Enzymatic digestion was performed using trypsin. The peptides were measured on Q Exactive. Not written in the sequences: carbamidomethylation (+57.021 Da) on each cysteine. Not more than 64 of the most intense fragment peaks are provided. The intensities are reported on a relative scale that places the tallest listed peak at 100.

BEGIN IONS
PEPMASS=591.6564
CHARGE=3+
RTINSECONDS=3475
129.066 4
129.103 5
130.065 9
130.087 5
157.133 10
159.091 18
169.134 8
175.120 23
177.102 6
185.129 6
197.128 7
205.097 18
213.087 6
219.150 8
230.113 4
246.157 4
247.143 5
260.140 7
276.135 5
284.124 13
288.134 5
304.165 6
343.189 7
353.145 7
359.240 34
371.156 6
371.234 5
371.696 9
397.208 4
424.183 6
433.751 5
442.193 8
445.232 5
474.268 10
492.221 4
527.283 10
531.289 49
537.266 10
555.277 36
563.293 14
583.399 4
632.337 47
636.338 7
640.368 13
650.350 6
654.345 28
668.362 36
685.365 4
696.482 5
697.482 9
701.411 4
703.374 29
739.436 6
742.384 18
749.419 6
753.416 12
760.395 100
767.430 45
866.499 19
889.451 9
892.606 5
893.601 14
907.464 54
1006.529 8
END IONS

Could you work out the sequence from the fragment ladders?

With m/z 591.6564 and charge 3+, the precursor has a neutral mass of 1771.947 Da.

With water plus a proton (19.018) as the starting point, the y ladder from the C-terminus reads:
y1 175.120: +156.102 = R
y2 246.157: +71.037 = A
y3 359.240: +113.083 = L/I
y4 474.268: +115.028 = D
y5 531.289: +57.021 = G
y6 632.337: +101.048 = T
y7 703.374: +71.037 = A
y8 760.395: +57.021 = G
y9 907.464: +147.069 = F
y10 1006.529: +99.065 = V
From the last y ion to the intact peptide (MH+): 766.43 = unidentified residues

b series | from N-terminus | start H+ (1.007):
b 397.208: +396.201 = unidentified residues
b 555.277: +158.069 = a gap consistent with A + S, or G + T
b 668.362: +113.085 = L/I
b 767.430: +99.068 = V
b 866.499: +99.069 = V

Result: <396.201><158.069>LVVFGATGDLAR, incomplete where a mass is shown. Read L as L or I.

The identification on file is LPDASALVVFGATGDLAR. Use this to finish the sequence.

396.201: LPDA, 396.201 by calculation
158.069: SA, 158.069 by calculation
Calculated mass 1771.947 Da; observed 1771.947 Da.

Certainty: confident
Peak annotations: 760.395 [y8+] | 907.464 [y9+] | 531.289 [y5+] | 632.337 [y6+] | 767.430 [b8+] | 555.277 [b6+] | 668.362 [b7+] | 359.240 [y3+] | 703.374 [y7+] | 175.120 [y1+] | 866.499 [b9+] | 205.097 [int FG] | 742.384 [y8-H2O+] | 284.124 [int PDA] | 640.368 [a7+] | 527.283 [a6+] | 474.268 [y4+] | 537.266 [b6-H2O+] | 157.133 [int AL-CO] | 889.451 [y9-H2O+] | 371.696 [y8-H2O++] | 1006.529 [y10+] | 442.193 [int PDASA] | 219.150 [int VF-CO] | 343.189 [y7-H2O++] | 749.419 [b8-H2O+] | 371.156 [int PDAS] | 304.165 [int VFG] | 739.436 [a8+] | 213.087 [int PD] | 185.129 [int AL] | 177.102 [int FG-CO] | 650.350 [b7-H2O+] | 276.135 [int FGA] | 247.143 [int VF] | 445.232 [y9-H2O++] | 685.365 [y7-H2O+] | 246.157 [y2+] | 129.066 [int GA] | 230.113 [int ASA] | 397.208 [b4+]